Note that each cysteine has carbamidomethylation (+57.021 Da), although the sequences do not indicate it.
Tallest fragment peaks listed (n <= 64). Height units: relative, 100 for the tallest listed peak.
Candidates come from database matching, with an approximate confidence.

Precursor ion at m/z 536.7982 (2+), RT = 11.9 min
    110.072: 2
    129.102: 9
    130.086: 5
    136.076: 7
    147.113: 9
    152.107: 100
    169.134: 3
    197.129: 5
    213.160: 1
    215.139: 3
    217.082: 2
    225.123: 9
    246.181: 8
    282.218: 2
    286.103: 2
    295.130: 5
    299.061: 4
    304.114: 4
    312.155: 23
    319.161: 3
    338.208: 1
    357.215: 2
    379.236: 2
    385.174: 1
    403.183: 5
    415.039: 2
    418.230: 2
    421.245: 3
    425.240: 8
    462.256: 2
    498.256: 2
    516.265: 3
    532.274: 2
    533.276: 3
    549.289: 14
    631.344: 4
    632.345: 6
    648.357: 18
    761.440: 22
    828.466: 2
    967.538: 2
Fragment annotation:
312.155	b2
761.440	y7
648.357	y6
549.289	y5
129.102	y1-H2O
147.113	y1
246.181	y2
425.240	b3
403.183	internal VSSE
295.130	b2-NH3
130.086	y1-NH3
304.114	internal SSE
462.256	y4
286.103	internal SSE-H2O
357.215	y3-H2O
Ranked matches:
#1 DK(+68.03)LVSSEVK (99%)
Modifications: crotonylation on K2; Error: +0.6 ppm; Cleavages seen: 6 of 8; From protein: DNA gyrase subunit B (gyrB, P0AES7); Protein's organism: Escherichia coli; Neutral mass: 1071.582 Da; Order taken from the database: D1-K2, S6-E7

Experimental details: The sample under study is from Escherichia coli. Whole-cell protein digested with trypsin; crotonyl-lysine peptides enriched with anti-crotonyl resin; nanoLC on a 15 cm C18 column with a 40 min gradient; NSI Q Exactive Plus MS/MS. Recorded for this sample: material: whole-cell protein; genotype: wild type; extract: crotonyl-lysine peptide enrichment. The sample was digested using trypsin. Note that fragmentation was by HCD.